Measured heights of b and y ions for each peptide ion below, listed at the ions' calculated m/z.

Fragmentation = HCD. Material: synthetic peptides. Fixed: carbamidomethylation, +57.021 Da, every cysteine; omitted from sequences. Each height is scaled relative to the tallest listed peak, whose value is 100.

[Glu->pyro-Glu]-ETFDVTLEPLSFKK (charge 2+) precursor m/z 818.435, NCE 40
147.113,12 y1
213.087,6 b2
275.208,37 y2
360.155,28 b3
422.276,24 y3
475.182,100 b4
509.308,38 y4
574.251,6 b5
622.392,6 y5
675.298,13 b6
719.445,69 y6
848.488,10 y7
961.572,10 y8
1062.619,19 y9
1161.688,2 y10
1276.715,1 y11

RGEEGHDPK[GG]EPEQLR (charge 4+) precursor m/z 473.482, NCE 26
175.119,4 y1
288.203,8 y2
321.682,66 y5++
333.651,13 b6++
343.172,3 b3
374.176,9 b9+++
391.165,59 b7++
416.262,33 y3
417.190,39 b10+++
439.691,3 b8++
449.541,9 b11+++
454.897,3 y10+++
472.215,8 b4
473.904,9 y11+++
492.555,15 b12+++
507.272,2 y7++
529.237,9 b5
535.241,2 b13+++
545.304,15 y4
555.799,35 y8++
560.760,14 b9++
613.312,6 y9++
625.281,61 b10++
642.357,100 y5
666.295,4 b6
681.842,1 y10++
738.329,3 b12++
771.400,7 y6
781.322,19 b7

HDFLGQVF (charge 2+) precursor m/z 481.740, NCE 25
166.086,45 y1
253.093,2 b2
265.155,16 y2
285.637,3 b5++
349.666,9 b6++
399.201,2 b7++
400.162,4 b3
513.246,16 b4
570.267,13 b5
698.326,100 b6
797.394,42 b7

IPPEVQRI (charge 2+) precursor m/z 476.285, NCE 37
211.144,6 b2
288.203,2 y2
371.216,26 y6++
416.262,4 y3
419.743,29 y7++
515.330,16 y4
644.373,15 y5
741.425,100 y6
838.478,6 y7

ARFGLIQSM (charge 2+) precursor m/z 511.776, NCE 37
150.058,68 y1
228.146,7 b2
237.090,45 y2
273.163,2 b5++
365.149,2 y3
375.214,1 b3
432.235,9 b4
545.319,100 b5
658.404,67 b6
786.462,37 b7
873.494,5 b8

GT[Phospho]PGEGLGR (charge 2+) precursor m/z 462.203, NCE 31
175.119,7 y1
232.140,6 y2
239.043,3 b2
343.185,100 y7++
345.224,3 y3
402.246,30 y4
531.289,18 y5
588.310,84 y6
685.363,48 y7

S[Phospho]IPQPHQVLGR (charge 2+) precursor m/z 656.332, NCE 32
175.119,2 y1
232.140,2 y2
345.224,2 y3
355.209,4 y6++
403.735,30 y7++
444.293,4 y4
467.764,1 y8++
516.291,82 y9++
572.352,10 y5
572.833,3 y10++
709.410,4 y6
806.463,100 y7
934.522,14 y8
1031.574,24 y9

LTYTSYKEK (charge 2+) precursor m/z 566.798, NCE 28
147.113,5 y1
215.139,38 b2
276.155,5 y2
378.202,4 b3
404.250,5 y3
459.732,43 y7++
479.250,3 b4
510.256,36 y8++
654.346,31 y5
755.393,55 y6
918.457,100 y7
986.483,4 b8
1019.504,33 y8

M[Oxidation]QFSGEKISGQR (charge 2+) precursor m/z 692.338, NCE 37
175.119,28 y1
276.101,32 b2
303.178,11 y2
423.170,14 b3
447.231,46 y4
481.257,26 y9++
554.791,10 y10++
560.315,37 y5
688.410,40 y6
817.453,12 y7
874.474,49 y8
961.506,100 y9
1108.575,87 y10

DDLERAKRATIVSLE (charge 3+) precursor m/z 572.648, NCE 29
148.060,70 y1
231.061,1 b2
261.145,21 y2
348.177,3 y3
578.807,1 b10++
635.349,10 b11++
684.883,38 b12++
728.399,100 b13++
784.941,83 b14++

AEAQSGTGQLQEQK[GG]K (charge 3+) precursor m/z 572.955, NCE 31
147.113,22 y1
201.087,100 b2
272.124,24 b3
389.251,20 y2
400.183,9 b4
444.251,9 y6++
487.215,4 b5
517.309,22 y3
536.791,10 y8++
587.315,17 y9++
615.826,17 y10++
646.352,45 y4
659.341,58 y11++
723.371,9 y12++
758.889,54 y13++
774.410,47 y5
830.364,13 b9
887.495,40 y6
1015.553,5 y7
1072.575,16 y8
1230.644,7 y10
1317.676,13 y11